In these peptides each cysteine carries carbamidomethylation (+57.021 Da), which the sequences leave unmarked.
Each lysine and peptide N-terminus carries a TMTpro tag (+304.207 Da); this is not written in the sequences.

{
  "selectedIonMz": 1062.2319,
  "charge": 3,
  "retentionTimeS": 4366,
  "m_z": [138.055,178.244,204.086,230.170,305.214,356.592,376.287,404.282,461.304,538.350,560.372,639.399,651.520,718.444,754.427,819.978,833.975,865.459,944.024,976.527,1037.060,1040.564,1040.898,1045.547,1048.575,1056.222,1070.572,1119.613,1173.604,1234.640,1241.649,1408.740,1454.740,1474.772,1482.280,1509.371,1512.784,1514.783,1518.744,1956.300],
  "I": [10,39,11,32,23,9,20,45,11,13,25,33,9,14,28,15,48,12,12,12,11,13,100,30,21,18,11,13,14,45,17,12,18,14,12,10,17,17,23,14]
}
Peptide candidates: {"VGVGTCGIADKPM(ox)TQYQDTSK": "almost certain"}
Modifications: oxidation on M13; Formula: C118[13C]21H229N29[15N]6O44S2; Calculated monoisotopic mass: 3183.6726 Da; Precursor error: +0.4 ppm; Matched intensity: 66%; Cleavages seen: 13 of 20; Taxon: Homo sapiens; Neutral mass: 3183.674 Da; Order taken from the database: G4-T5, C6-I8, P12-T14, Y16-Q17, S20-K21
Fragment ions:
  305.214 intact tag
  376.287 a1
  404.282 b1
  461.304 b2
  538.350 y2
  560.372 b3
  639.399 y3
  718.444 b5
  754.427 y4
  833.975 b11++
  865.459 y5-NH3
  1040.898 precursor-CH4SO+++
  1045.547 y6
  1048.575 b8
  1056.222 precursor-H2O+++
  1070.572 b15++
  1119.613 b9
  1173.604 y7
  1234.640 b10
  1454.740 y10-CH4SO
  1518.744 y10

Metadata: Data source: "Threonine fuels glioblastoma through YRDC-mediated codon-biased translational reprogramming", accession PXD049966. Sample origin: Homo sapiens. Cell pellets lysed in NP-40 buffer with protease and phosphatase inhibitors; 50 µg protein trypsin-digested, TMTpro labelled, fractionated, and analysed on an Orbitrap Fusion Lumos with MS2 acquisition. The sample: strain: GSC456; material: glioblastoma stem cells; health: glioblastoma; fraction: 04. Protease for the digest: trypsin. The fragmentation method was HCD, and the measurements were made on Orbitrap Fusion Lumos.